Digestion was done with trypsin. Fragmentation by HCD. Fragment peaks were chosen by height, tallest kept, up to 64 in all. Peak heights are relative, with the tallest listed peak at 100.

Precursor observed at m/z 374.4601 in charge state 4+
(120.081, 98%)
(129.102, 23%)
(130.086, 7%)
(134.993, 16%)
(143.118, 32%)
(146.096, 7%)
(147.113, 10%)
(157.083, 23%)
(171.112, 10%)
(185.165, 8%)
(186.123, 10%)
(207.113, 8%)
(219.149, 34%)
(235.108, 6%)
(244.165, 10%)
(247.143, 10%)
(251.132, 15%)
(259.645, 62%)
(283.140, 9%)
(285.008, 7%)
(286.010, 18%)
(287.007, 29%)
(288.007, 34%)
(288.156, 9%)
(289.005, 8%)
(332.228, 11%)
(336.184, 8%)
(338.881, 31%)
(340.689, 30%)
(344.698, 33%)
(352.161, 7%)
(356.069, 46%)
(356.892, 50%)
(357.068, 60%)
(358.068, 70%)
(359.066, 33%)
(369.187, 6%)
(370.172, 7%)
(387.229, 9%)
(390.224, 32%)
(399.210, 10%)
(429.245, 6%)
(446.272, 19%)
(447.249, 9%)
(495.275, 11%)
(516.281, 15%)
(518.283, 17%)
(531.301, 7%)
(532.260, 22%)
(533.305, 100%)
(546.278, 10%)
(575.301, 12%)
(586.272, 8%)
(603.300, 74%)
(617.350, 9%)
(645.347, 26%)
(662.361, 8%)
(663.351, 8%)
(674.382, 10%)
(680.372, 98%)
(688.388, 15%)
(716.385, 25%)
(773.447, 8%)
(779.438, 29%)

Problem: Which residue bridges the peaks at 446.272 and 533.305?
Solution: The match is serine (S): gap 87.033, residue mass 87.032.

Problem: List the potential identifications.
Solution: ANRGFGIVFSNGKK - almost certain

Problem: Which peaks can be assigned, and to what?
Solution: 533.31 y5, 680.37 y6, 120.08 Imm-F, 603.30 b6, 219.15 internal VF-CO, 390.22 y7²⁺, 143.12 internal GI-CO, 340.69 y6²⁺, 779.44 y7, 716.39 b7, 129.10 y1-H2O, 446.27 y4, 518.28 a5, 688.39 a7, 516.28 y5-NH3, 575.30 a6, 332.23 y3, 147.11 y1, 546.28 b5, 171.11 internal GI, 247.14 internal VF, 186.12 internal GK, 399.21 b4, 586.27 b6-NH3, 207.11 internal FS-CO, 663.35 y6-NH3, 662.36 y6-H2O, 130.09 y1-NH3, 429.25 y4-NH3, 235.11 internal FS

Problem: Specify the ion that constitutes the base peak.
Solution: m/z 533.305 corresponds to y5, i.e. the last 5 residues (SNGKK), charge 1+.

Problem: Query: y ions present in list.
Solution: y1, y3, y4, y5, y6 and y7.

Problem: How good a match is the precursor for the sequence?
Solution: The calculated m/z equals 374.4599; accordingly, the error equals +0.7 ppm.